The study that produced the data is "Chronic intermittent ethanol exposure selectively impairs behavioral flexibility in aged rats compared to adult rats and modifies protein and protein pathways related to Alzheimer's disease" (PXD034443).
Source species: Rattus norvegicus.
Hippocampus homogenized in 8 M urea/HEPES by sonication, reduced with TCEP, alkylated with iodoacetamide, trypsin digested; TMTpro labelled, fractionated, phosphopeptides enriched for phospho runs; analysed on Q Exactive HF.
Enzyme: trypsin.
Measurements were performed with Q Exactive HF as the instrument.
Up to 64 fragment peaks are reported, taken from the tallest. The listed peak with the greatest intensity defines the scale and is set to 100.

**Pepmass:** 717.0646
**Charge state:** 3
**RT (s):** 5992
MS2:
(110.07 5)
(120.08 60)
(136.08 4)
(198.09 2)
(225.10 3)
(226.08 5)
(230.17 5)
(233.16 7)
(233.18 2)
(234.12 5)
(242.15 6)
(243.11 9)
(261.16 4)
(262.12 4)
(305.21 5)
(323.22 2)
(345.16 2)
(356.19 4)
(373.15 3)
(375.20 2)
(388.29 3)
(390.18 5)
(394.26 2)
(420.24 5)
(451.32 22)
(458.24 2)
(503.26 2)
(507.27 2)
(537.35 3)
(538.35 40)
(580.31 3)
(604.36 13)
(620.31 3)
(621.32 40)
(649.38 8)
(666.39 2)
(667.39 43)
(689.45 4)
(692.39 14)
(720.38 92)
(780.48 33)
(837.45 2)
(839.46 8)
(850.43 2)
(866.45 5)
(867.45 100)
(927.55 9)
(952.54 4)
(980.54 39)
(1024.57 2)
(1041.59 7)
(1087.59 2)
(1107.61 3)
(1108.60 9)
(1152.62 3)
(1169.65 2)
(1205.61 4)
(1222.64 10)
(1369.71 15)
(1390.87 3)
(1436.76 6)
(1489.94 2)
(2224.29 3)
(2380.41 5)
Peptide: (+304.21)-DSNVFIQNFLESK(+304.21)
Certainty: very strong
Modifications: a TMTpro tag on the N-terminus and a TMTpro tag on K13
Theoretical neutral mass: 2148.1712 Da
Precursor error: +0.4 ppm
Backbone bonds with an ion: 12 of 12
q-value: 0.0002
Measured neutral mass: 2148.172 Da
Residues the ladder does not order: none
Labelled peaks: 120.08 = Imm-F, 233.16 = FI-CO internal, 234.12 = NF-CO internal, 242.15 = IQ internal, 243.11 = QN internal, 261.16 = FI internal, 262.12 = NF internal, 305.21 = intact tag, 356.19 = IQN internal, 375.20 = NFL internal, 390.18 = QNF internal, 420.24 = b1, 451.32 = y1, 503.26 = FIQN internal, 507.27 = b2, 538.35 = y2, 621.32 = b3, 649.38 = y3-H2O, 667.39 = y3, 692.39 = a4, 720.38 = b4, 780.48 = y4, 839.46 = a5, 850.43 = b5-NH3, 867.45 = b5, 927.55 = y5, 952.54 = a6, 980.54 = b6, 1024.57 = y6-NH3, 1041.59 = y6, 1108.60 = b7, 1152.62 = y7-NH3, 1169.65 = y7, 1205.61 = b8-NH3, 1222.64 = b8, 1369.71 = b9